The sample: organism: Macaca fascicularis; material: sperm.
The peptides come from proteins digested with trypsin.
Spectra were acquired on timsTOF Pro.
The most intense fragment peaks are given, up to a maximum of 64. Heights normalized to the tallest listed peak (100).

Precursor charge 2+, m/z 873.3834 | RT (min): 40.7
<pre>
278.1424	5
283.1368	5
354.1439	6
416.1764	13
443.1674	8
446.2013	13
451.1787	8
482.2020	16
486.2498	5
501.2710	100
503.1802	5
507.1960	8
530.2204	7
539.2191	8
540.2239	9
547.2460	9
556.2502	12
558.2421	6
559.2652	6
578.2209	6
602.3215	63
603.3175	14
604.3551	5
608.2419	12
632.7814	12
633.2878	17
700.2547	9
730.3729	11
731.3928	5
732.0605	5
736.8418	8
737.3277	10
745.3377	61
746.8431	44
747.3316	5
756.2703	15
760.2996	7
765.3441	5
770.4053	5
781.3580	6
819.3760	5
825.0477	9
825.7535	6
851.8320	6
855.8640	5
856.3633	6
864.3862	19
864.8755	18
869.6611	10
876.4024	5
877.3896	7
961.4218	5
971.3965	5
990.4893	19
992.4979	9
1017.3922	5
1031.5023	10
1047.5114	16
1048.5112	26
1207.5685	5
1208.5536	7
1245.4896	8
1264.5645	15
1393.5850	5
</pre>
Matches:
1) C[Pyro-carbamidomethyl]LPQGC[Carbamidomethyl]GPYQTPQTR (confidence 75%)
2) other (confidence 25%)
Fragment ions:
501.2710: y4
602.3215: y5
730.3729: y6
990.4893: y8
1047.5114: y9
1264.5645: y11
632.7814: y11²⁺
745.3377: y13²⁺
354.1439: b3
482.2020: b4
539.2191: b5
756.2703: b7
1245.4896: b11
876.4024: y7-NH3
864.3862: prec-H2O²⁺
864.8755: prec-NH3²⁺
283.1368: int. PQG
443.1674: int. PQGC[Carbamidomethyl]
446.2013: int. GPYQ
633.2878: y11²⁺+i